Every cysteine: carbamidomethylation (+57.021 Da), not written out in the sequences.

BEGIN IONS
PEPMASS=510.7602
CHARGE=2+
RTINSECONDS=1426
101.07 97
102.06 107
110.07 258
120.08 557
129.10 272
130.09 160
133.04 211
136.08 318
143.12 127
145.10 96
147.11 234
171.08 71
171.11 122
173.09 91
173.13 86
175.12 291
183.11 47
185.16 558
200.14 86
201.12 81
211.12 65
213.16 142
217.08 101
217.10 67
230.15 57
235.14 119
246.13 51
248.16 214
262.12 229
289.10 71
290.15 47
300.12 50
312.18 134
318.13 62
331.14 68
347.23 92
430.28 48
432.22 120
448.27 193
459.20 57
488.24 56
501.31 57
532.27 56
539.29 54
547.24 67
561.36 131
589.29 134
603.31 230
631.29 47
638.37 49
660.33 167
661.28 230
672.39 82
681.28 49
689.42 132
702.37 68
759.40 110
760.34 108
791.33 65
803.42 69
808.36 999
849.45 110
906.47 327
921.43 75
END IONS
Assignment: TDTVALEDR picked at isotope +1, medium, 80%
Measured neutral mass: 1019.506 Da (M+1 peak)
Fragment annotation: 102.06 is imm. E; 175.12 is y1; 217.08 is b2; 290.15 is y2; 300.12 is b3-H2O; 318.13 is b3; 532.27 is y4; 603.31 is y5; 702.37 is y6; 803.42 is y7

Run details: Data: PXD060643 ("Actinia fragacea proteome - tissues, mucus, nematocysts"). Species: Actinia fragacea. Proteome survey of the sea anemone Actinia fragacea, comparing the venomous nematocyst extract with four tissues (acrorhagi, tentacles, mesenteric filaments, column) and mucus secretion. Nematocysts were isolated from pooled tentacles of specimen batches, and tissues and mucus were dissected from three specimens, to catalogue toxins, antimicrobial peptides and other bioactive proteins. Experimental condition: extract: SDT buffer protein extract, trypsin digest. Peptides were generated by digestion with trypsin. Instrument = Q Exactive HF.